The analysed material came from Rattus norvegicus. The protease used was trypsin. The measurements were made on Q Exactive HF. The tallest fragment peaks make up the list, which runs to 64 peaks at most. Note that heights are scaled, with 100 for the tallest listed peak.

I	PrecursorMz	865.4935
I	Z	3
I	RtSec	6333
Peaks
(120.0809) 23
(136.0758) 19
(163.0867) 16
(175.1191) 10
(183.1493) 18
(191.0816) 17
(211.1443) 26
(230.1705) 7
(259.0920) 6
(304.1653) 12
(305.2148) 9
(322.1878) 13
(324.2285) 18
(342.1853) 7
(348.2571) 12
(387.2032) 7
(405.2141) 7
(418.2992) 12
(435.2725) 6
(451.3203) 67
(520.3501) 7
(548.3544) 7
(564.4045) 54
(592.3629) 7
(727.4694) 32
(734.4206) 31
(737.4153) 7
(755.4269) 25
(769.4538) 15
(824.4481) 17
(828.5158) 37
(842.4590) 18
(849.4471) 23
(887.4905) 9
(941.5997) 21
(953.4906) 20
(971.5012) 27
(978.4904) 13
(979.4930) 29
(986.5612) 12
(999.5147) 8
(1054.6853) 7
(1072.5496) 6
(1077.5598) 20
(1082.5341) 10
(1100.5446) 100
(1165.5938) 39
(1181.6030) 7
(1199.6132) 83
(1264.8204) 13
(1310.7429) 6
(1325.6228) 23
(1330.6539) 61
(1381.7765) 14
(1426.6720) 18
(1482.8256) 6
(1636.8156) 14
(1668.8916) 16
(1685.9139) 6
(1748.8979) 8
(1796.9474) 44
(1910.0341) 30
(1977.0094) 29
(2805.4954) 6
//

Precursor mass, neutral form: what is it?
2593.459 Da, the result of (m/z minus 1.00728) times 3.

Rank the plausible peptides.
(tmtpro)-ISSYSEEVMPLLLTYLK(tmtpro) - very strong

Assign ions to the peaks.
136.08: Y immonium
183.15: int. PL-CO
211.14: int. PL
259.09: int. EE
305.21: tag ion
324.23: int. PLL
342.19: int. MPL
418.30: b(1)
451.32: y(1)
564.40: y(2)
592.36: b(3)
727.47: y(3)
737.42: b(4)-H2O
755.43: b(4)
824.45: b(5)-H2O
828.52: y(4)
842.46: b(5)
941.60: y(5)
953.49: b(6)-H2O
971.50: b(6)
1054.69: y(6)
1072.55: a(7)
1082.53: b(7)-H2O
1100.54: b(7)
1181.60: b(8)-H2O
1199.61: b(8)
1264.82: y(8)
1330.65: b(9)

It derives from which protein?
Importin 4 (Predicted), isoform CRA_b (Ipo4, A6KH24), residues 429 to 445; the same sequence is also encoded elsewhere (other genes: 1).

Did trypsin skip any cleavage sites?
Missed cleavages: none.

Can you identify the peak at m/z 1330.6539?
The peak at m/z 1330.6539 is b(9): the first 9 residues (ISSYSEEVM), charge 1+.